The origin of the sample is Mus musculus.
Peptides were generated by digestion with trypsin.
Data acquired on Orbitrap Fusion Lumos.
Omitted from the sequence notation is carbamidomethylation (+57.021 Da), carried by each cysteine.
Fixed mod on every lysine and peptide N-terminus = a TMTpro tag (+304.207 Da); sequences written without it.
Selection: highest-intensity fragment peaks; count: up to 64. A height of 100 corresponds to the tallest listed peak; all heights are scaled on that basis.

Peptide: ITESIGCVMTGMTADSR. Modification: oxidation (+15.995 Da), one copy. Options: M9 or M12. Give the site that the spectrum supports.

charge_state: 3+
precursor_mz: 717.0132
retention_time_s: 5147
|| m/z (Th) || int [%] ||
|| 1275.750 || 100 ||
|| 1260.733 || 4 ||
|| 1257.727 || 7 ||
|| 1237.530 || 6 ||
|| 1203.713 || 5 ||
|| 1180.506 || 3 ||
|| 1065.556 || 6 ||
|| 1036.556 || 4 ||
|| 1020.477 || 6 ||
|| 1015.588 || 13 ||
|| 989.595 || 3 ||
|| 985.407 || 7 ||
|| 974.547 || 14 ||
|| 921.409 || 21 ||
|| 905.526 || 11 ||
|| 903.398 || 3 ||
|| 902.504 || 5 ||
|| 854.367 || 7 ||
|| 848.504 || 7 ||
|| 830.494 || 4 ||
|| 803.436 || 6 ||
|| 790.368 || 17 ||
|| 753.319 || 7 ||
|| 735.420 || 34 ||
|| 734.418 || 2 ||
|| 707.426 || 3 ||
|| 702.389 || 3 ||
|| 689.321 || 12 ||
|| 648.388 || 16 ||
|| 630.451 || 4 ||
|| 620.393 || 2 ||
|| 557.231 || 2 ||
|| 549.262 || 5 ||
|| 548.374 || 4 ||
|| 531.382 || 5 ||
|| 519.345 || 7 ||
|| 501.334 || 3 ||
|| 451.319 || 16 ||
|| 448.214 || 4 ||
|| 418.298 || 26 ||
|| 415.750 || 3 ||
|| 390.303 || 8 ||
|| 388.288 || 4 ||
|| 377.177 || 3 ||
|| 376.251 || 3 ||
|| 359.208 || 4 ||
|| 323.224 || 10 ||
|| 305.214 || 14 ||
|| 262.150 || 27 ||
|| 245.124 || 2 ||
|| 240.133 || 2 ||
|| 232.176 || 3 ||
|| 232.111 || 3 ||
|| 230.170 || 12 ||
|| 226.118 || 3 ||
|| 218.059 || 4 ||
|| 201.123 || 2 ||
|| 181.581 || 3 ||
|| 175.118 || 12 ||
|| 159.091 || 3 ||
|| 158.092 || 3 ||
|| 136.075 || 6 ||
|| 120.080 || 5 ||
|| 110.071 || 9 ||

The signal assigned to y7 at 753.319 and y8 at 854.367 is compatible with M12 and not with M9. Modification site M12, peptide ITESIGCVMTGM(+15.99)TADSR.

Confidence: 0.99
Assignments: 735.420 (b4); 262.150 (y2); 418.298 (b1); 921.409 (y9-CH4SO); 790.368 (y8-CH4SO); 648.388 (b3); 305.214 (cleaved tag); 689.321 (y7-CH4SO); 175.118 (y1); 905.526 (b6); 390.303 (a1); 854.367 (y8); 519.345 (b2); 985.407 (y9); 848.504 (b5); 753.319 (y7); 1237.530 (y12-CH4SO); 1020.477 (y10-CH4SO); 1065.556 (b7); 549.262 (y5); 830.494 (b5-H2O); 448.214 (y4); 158.092 (y1-NH3); 707.426 (a4); 377.177 (y3); 1180.506 (y11-CH4SO); 501.334 (b2-H2O); 245.124 (y2-NH3); 620.393 (a3)
Further peaks fit a co-eluting peptide: ILVTGGSGLVGR [z=2] - 531.382 (b2); 630.451 (b3); 702.389 (y8); 803.436 (y9); 902.504 (y10); 989.595 (b8); 1015.588 (y11)